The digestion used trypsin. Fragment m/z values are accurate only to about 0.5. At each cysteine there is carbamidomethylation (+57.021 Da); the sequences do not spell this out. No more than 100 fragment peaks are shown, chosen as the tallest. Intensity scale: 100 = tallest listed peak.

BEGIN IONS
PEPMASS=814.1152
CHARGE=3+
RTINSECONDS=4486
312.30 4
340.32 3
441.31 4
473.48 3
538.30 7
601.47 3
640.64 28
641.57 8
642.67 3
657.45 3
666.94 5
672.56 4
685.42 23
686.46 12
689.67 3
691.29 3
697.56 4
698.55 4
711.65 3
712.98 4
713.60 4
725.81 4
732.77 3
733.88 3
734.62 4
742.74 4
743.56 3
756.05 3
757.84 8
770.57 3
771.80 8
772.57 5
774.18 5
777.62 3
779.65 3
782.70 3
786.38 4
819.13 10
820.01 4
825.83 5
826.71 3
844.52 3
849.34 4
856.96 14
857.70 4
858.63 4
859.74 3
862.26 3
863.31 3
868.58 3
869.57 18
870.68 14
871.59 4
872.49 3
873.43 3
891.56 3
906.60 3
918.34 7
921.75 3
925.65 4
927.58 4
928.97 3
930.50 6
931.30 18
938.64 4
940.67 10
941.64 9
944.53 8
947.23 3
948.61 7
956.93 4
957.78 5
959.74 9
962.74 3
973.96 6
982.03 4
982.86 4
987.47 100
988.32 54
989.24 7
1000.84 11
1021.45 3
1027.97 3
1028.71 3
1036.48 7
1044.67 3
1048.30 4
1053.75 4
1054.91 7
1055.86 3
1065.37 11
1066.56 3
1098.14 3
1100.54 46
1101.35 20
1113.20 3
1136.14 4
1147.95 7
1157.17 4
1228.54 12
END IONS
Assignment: (+27.99)-VLAESGLNIIAATSLTDAAQQVVK
Probability correct: 90%
Modifications: formylation on the N-terminus
Theoretical neutral mass: 2439.3221 Da
Error: +0.7 ppm
Bond coverage: 6 of 23
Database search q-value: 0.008
Identified fragments: [(1100.54, "y22^2+"), (1065.37, "y21^2+"), (1000.84, "y20^2+"), (959.74, "y9"), (925.65, "b9"), (312.30, "b3"), (441.31, "b4"), (601.47, "y5")]